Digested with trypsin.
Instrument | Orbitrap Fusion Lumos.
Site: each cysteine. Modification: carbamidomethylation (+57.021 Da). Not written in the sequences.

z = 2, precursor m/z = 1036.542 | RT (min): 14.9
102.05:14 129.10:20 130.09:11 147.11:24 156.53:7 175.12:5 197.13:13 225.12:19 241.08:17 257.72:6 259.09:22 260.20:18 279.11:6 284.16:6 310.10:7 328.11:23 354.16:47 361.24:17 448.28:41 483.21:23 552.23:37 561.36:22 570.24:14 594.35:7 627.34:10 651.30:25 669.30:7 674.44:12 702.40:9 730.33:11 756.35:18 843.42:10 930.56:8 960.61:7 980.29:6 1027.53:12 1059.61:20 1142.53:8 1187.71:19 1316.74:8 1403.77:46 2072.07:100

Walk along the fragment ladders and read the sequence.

The uncharged mass of the precursor at m/z 1036.542 (2+) is 2071.069 Da.

y ions: C-terminus first, starting mass water plus a proton (19.018):
y1 147.11: +128.09 = K
y2 260.20: +113.09 = L/I
y3 361.24: +101.04 = T
y4 448.28: +87.04 = S
y5 561.36: +113.08 = L/I
y6 674.44: +113.08 = L/I
y8 930.56: +256.12 = perhaps Q + Q
y9 1059.61: +129.05 = E
y10 1187.71: +128.10 = K
y11 1316.74: +129.03 = E
y12 1403.77: +87.03 = S
Difference between MH+ and the last y ion: 668.31 = a gap (residues unknown)

Series: b; read from: N-terminus; start: a proton (1.007):
b? 225.12: +224.11 = a gap (residues unknown)
b? 354.16: +129.04 = E
b? 483.21: +129.05 = E
b? 570.24: +87.03 = S
b? 669.30: +99.06 = V
b? 1142.53: +473.23 = a gap (residues unknown)

The steps fix <224.11>EESVSEKE<256.12>LLSTLK, where a mass stands for residues that they leave open. L = Leu or Ile.

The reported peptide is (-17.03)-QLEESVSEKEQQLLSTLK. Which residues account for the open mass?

Gap 224.11 -> (-17.03)-QL (224.116)
Gap 256.12 -> QQ (256.117)
Its calculated mass is 2071.068 Da, and the precursor gives 2071.069.

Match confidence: confident
Peak assignments: Imm-E 102.05, y1-H2O 129.10, y1-NH3 130.09, y1 147.11, a2 197.13, b2 225.12, int EE-H2O 241.08, int EE 259.09, y2 260.20, b3 354.16, y3 361.24, y4 448.28, b4 483.21, b5-H2O 552.23, y5 561.36, b5 570.24, y10^2 594.35, b6-H2O 651.30, b6 669.30, y6 674.44, y12^2 702.40, b7 756.35, y8 930.56, precursor-H2O^2 1027.53, y9 1059.61, b10 1142.53, y10 1187.71, y11 1316.74, y12 1403.77, precursor 2072.07